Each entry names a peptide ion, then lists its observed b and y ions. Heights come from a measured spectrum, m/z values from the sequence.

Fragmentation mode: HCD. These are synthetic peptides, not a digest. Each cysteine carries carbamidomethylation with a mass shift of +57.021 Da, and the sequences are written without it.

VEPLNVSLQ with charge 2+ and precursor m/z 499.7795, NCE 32
moz: 147.076, intensity: 100, label: y1
moz: 229.118, intensity: 21, label: b2
moz: 260.160, intensity: 18, label: y2
moz: 347.193, intensity: 3, label: y3
moz: 553.298, intensity: 7, label: b5
moz: 652.366, intensity: 3, label: b6

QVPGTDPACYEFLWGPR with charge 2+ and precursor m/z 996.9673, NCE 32
moz: 175.119, intensity: 3, label: y1
moz: 228.134, intensity: 14, label: b2
moz: 272.172, intensity: 5, label: y2
moz: 329.193, intensity: 20, label: y3
moz: 515.273, intensity: 15, label: y4
moz: 614.284, intensity: 1, label: y9^2+
moz: 628.357, intensity: 9, label: y5
moz: 698.329, intensity: 20, label: y11^2+
moz: 775.425, intensity: 16, label: y6
moz: 883.404, intensity: 59, label: y15^2+
moz: 904.468, intensity: 15, label: y7
moz: 932.938, intensity: 2, label: y16^2+
moz: 1067.531, intensity: 19, label: y8
moz: 1227.562, intensity: 21, label: y9
moz: 1298.599, intensity: 11, label: y10
moz: 1395.651, intensity: 100, label: y11
moz: 1510.678, intensity: 9, label: y12
moz: 1611.726, intensity: 3, label: y13
moz: 1668.748, intensity: 5, label: y14
moz: 1765.800, intensity: 20, label: y15

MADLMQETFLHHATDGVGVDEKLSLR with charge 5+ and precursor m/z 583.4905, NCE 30
moz: 175.119, intensity: 40, label: y1
moz: 203.085, intensity: 34, label: b2
moz: 288.203, intensity: 8, label: y2
moz: 308.711, intensity: 14, label: y5^2+
moz: 318.112, intensity: 100, label: b3
moz: 373.232, intensity: 32, label: y6^2+
moz: 375.235, intensity: 55, label: y3
moz: 430.745, intensity: 27, label: y7^2+
moz: 431.196, intensity: 53, label: b4
moz: 480.280, intensity: 14, label: y8^2+
moz: 488.319, intensity: 86, label: y4
moz: 508.790, intensity: 71, label: y9^2+
moz: 532.950, intensity: 22, label: y15^3+
moz: 558.325, intensity: 15, label: y10^2+
moz: 562.236, intensity: 28, label: b5
moz: 578.636, intensity: 38, label: y16^3+
moz: 581.261, intensity: 7, label: b15^3+
moz: 586.835, intensity: 50, label: y11^2+
moz: 616.331, intensity: 20, label: y17^3+
moz: 616.414, intensity: 21, label: y5
moz: 644.349, intensity: 25, label: y12^2+
moz: 665.353, intensity: 59, label: y18^3+
moz: 690.295, intensity: 10, label: b6
moz: 694.873, intensity: 23, label: y13^2+
moz: 699.036, intensity: 60, label: y19^3+
moz: 730.391, intensity: 55, label: y14^2+
moz: 742.050, intensity: 37, label: y20^3+
moz: 745.457, intensity: 34, label: y6
moz: 784.736, intensity: 21, label: y21^3+
moz: 798.921, intensity: 84, label: y15^2+
moz: 828.416, intensity: 38, label: y22^3+
moz: 860.484, intensity: 76, label: y7
moz: 867.450, intensity: 38, label: y16^2+
moz: 923.992, intensity: 9, label: y17^2+
moz: 959.552, intensity: 10, label: y8
moz: 977.943, intensity: 6, label: b18^2+
moz: 997.526, intensity: 16, label: y18^2+
moz: 1016.573, intensity: 64, label: y9
moz: 1112.572, intensity: 17, label: y20^2+
moz: 1115.642, intensity: 6, label: y10
moz: 1172.663, intensity: 14, label: y11
moz: 1388.738, intensity: 6, label: y13
moz: 1459.775, intensity: 6, label: y14

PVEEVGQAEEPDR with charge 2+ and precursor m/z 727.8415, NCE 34
moz: 175.119, intensity: 38, label: y1
moz: 197.128, intensity: 50, label: b2
moz: 326.171, intensity: 39, label: b3
moz: 387.199, intensity: 37, label: y3
moz: 455.214, intensity: 62, label: b4
moz: 516.241, intensity: 21, label: y4
moz: 554.282, intensity: 6, label: b5
moz: 645.284, intensity: 15, label: y5
moz: 716.321, intensity: 22, label: y6
moz: 844.380, intensity: 13, label: y7
moz: 901.401, intensity: 100, label: y8
moz: 1000.469, intensity: 36, label: y9
moz: 1129.512, intensity: 25, label: y10
moz: 1258.555, intensity: 63, label: y11
moz: 1357.623, intensity: 18, label: y12

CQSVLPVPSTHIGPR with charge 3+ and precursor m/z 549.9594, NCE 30
moz: 175.119, intensity: 2, label: y1
moz: 272.172, intensity: 1, label: y2
moz: 289.096, intensity: 21, label: b2
moz: 290.172, intensity: 2, label: y5^2+
moz: 329.193, intensity: 8, label: y3
moz: 340.696, intensity: 3, label: y6^2+
moz: 376.129, intensity: 8, label: b3
moz: 432.738, intensity: 77, label: y8^2+
moz: 442.277, intensity: 7, label: y4
moz: 475.197, intensity: 6, label: b4
moz: 482.272, intensity: 2, label: y9^2+
moz: 530.799, intensity: 16, label: y10^2+
moz: 579.336, intensity: 6, label: y5
moz: 587.341, intensity: 15, label: y11^2+
moz: 588.281, intensity: 23, label: b5
moz: 680.384, intensity: 8, label: y6
moz: 680.391, intensity: 8, label: y13^2+
moz: 685.334, intensity: 2, label: b6
moz: 767.416, intensity: 14, label: y7
moz: 784.402, intensity: 2, label: b7
moz: 864.469, intensity: 100, label: y8
moz: 963.537, intensity: 5, label: y9
moz: 1060.590, intensity: 23, label: y10

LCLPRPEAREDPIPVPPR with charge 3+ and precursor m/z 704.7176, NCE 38
moz: 175.119, intensity: 48, label: y1
moz: 272.172, intensity: 7, label: y2
moz: 274.122, intensity: 28, label: b2
moz: 369.224, intensity: 20, label: y3
moz: 547.300, intensity: 8, label: b9^2+
moz: 565.346, intensity: 24, label: y5
moz: 611.822, intensity: 9, label: b10^2+
moz: 623.849, intensity: 11, label: y11^2+
moz: 669.335, intensity: 100, label: b11^2+
moz: 717.862, intensity: 5, label: b12^2+
moz: 736.896, intensity: 5, label: y13^2+
moz: 774.404, intensity: 6, label: b13^2+
moz: 775.482, intensity: 81, label: y7
moz: 822.930, intensity: 6, label: b14^2+
moz: 866.455, intensity: 10, label: b7

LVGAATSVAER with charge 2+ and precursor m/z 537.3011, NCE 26
moz: 175.119, intensity: 2, label: y1
moz: 213.160, intensity: 43, label: b2
moz: 270.181, intensity: 12, label: b3
moz: 304.162, intensity: 1, label: y2
moz: 331.677, intensity: 1, label: y6^2+
moz: 341.218, intensity: 8, label: b4
moz: 367.196, intensity: 1, label: y7^2+
moz: 375.199, intensity: 4, label: y3
moz: 402.714, intensity: 1, label: y8^2+
moz: 412.255, intensity: 5, label: b5
moz: 431.225, intensity: 2, label: y9^2+
moz: 474.267, intensity: 3, label: y4
moz: 480.759, intensity: 7, label: y10^2+
moz: 513.303, intensity: 1, label: b6
moz: 561.299, intensity: 10, label: y5
moz: 600.335, intensity: 1, label: b7
moz: 662.347, intensity: 20, label: y6
moz: 699.404, intensity: 1, label: b8
moz: 733.384, intensity: 24, label: y7
moz: 770.441, intensity: 1, label: b9
moz: 804.421, intensity: 5, label: y8
moz: 861.442, intensity: 100, label: y9
moz: 899.483, intensity: 1, label: b10
moz: 960.511, intensity: 4, label: y10

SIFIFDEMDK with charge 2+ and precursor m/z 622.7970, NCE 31
moz: 147.113, intensity: 5, label: y1
moz: 201.123, intensity: 46, label: b2
moz: 262.140, intensity: 8, label: y2
moz: 348.192, intensity: 29, label: b3
moz: 392.663, intensity: 1, label: y6^2+
moz: 393.180, intensity: 13, label: y3
moz: 461.276, intensity: 1, label: b4
moz: 522.223, intensity: 17, label: y4
moz: 522.739, intensity: 1, label: y8^2+
moz: 637.250, intensity: 21, label: y5
moz: 784.318, intensity: 100, label: y6
moz: 897.402, intensity: 44, label: y7
moz: 1044.471, intensity: 85, label: y8

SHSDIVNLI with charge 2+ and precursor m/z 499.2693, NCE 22
moz: 132.102, intensity: 29, label: y1
moz: 245.186, intensity: 19, label: y2
moz: 320.158, intensity: 10, label: b6^2+
moz: 359.229, intensity: 4, label: y3
moz: 377.180, intensity: 19, label: b7^2+
moz: 433.722, intensity: 13, label: b8^2+
moz: 540.241, intensity: 21, label: b5
moz: 639.310, intensity: 26, label: b6
moz: 753.353, intensity: 100, label: b7
moz: 866.437, intensity: 39, label: b8

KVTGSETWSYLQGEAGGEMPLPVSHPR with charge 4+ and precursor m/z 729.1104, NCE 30
moz: 137.082, intensity: 3, label: y3^3+
moz: 175.119, intensity: 15, label: y1
moz: 272.172, intensity: 22, label: y2
moz: 346.696, intensity: 18, label: y6^2+
moz: 409.231, intensity: 9, label: y3
moz: 451.764, intensity: 11, label: y8^2+
moz: 473.272, intensity: 2, label: b5
moz: 496.263, intensity: 19, label: y4
moz: 517.284, intensity: 12, label: y9^2+
moz: 595.331, intensity: 5, label: y5
moz: 602.314, intensity: 10, label: b6
moz: 610.316, intensity: 5, label: y11^2+
moz: 626.814, intensity: 4, label: b11^2+
moz: 638.827, intensity: 27, label: y12^2+
moz: 674.346, intensity: 20, label: y13^2+
moz: 692.384, intensity: 100, label: y6
moz: 703.362, intensity: 12, label: b7
moz: 719.354, intensity: 11, label: b13^2+
moz: 738.867, intensity: 5, label: y14^2+
moz: 767.378, intensity: 52, label: y15^2+
moz: 805.468, intensity: 4, label: y7
moz: 819.394, intensity: 5, label: b15^2+
moz: 831.407, intensity: 23, label: y16^2+
moz: 887.949, intensity: 10, label: y17^2+
moz: 889.441, intensity: 20, label: b8
moz: 902.521, intensity: 90, label: y8
moz: 969.481, intensity: 10, label: y18^2+
moz: 976.473, intensity: 24, label: b9
moz: 1033.561, intensity: 20, label: y9
moz: 1139.537, intensity: 31, label: b10
moz: 1252.621, intensity: 9, label: b11

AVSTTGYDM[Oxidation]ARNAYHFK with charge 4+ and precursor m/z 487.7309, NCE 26
moz: 147.113, intensity: 4, label: y1
moz: 171.113, intensity: 42, label: b2
moz: 258.145, intensity: 4, label: b3
moz: 294.181, intensity: 8, label: y2
moz: 359.193, intensity: 1, label: b4
moz: 385.191, intensity: 1, label: y9^3+
moz: 423.533, intensity: 2, label: y10^3+
moz: 431.240, intensity: 4, label: y3
moz: 468.246, intensity: 1, label: y7^2+
moz: 477.887, intensity: 6, label: y11^3+
moz: 496.894, intensity: 6, label: y12^3+
moz: 503.764, intensity: 4, label: y8^2+
moz: 517.262, intensity: 1, label: b6
moz: 530.577, intensity: 25, label: y13^3+
moz: 552.247, intensity: 18, label: b15^3+
moz: 564.260, intensity: 3, label: y14^3+
moz: 577.282, intensity: 12, label: y9^2+
moz: 593.270, intensity: 1, label: y15^3+
moz: 594.303, intensity: 2, label: y4
moz: 626.293, intensity: 2, label: y16^3+
moz: 634.796, intensity: 37, label: y10^2+
moz: 665.341, intensity: 1, label: y5
moz: 716.327, intensity: 27, label: y11^2+
moz: 744.838, intensity: 89, label: y12^2+
moz: 779.383, intensity: 1, label: y6
moz: 795.352, intensity: 100, label: b8
moz: 795.362, intensity: 100, label: y13^2+
moz: 845.886, intensity: 4, label: y14^2+
moz: 889.402, intensity: 2, label: y15^2+

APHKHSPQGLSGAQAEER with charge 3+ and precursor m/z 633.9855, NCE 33
moz: 169.097, intensity: 13, label: b2
moz: 175.119, intensity: 14, label: y1
moz: 304.162, intensity: 21, label: y2
moz: 306.156, intensity: 10, label: b3
moz: 352.172, intensity: 6, label: y6^2+
moz: 433.204, intensity: 8, label: y3
moz: 442.230, intensity: 9, label: b8^2+
moz: 470.741, intensity: 14, label: b9^2+
moz: 504.241, intensity: 18, label: y4
moz: 527.283, intensity: 37, label: b10^2+
moz: 570.799, intensity: 17, label: b11^2+
moz: 599.310, intensity: 12, label: b12^2+
moz: 621.807, intensity: 10, label: y12^2+
moz: 632.300, intensity: 26, label: y5
moz: 634.828, intensity: 31, label: b13^2+
moz: 658.342, intensity: 11, label: b6
moz: 703.337, intensity: 16, label: y6
moz: 760.358, intensity: 51, label: y7
moz: 847.390, intensity: 100, label: y8
moz: 866.430, intensity: 22, label: y16^2+
moz: 960.474, intensity: 9, label: y9
moz: 1017.496, intensity: 37, label: y10

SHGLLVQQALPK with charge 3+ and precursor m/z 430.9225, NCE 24
moz: 147.113, intensity: 5, label: y1
moz: 225.098, intensity: 5, label: b2
moz: 244.166, intensity: 56, label: y2
moz: 254.648, intensity: 1, label: b5^2+
moz: 278.676, intensity: 1, label: y5^2+
moz: 282.120, intensity: 5, label: b3
moz: 304.182, intensity: 7, label: b6^2+
moz: 342.706, intensity: 5, label: y6^2+
moz: 357.250, intensity: 11, label: y3
moz: 368.211, intensity: 6, label: b7^2+
moz: 392.240, intensity: 1, label: y7^2+
moz: 395.204, intensity: 24, label: b4
moz: 428.287, intensity: 22, label: y4
moz: 432.240, intensity: 5, label: b8^2+
moz: 467.759, intensity: 4, label: b9^2+
moz: 508.288, intensity: 100, label: b5
moz: 556.345, intensity: 35, label: y5
moz: 607.356, intensity: 39, label: b6
moz: 684.404, intensity: 34, label: y6
moz: 735.415, intensity: 8, label: b7
moz: 783.472, intensity: 3, label: y7
moz: 863.473, intensity: 2, label: b8
moz: 934.510, intensity: 3, label: b9

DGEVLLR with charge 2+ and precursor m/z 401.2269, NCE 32
moz: 173.056, intensity: 28, label: b2
moz: 175.119, intensity: 42, label: y1
moz: 250.681, intensity: 2, label: y4^2+
moz: 288.203, intensity: 29, label: y2
moz: 302.098, intensity: 27, label: b3
moz: 401.167, intensity: 2, label: b4
moz: 401.287, intensity: 100, label: y3
moz: 500.355, intensity: 88, label: y4
moz: 629.398, intensity: 20, label: y5
moz: 686.420, intensity: 7, label: y6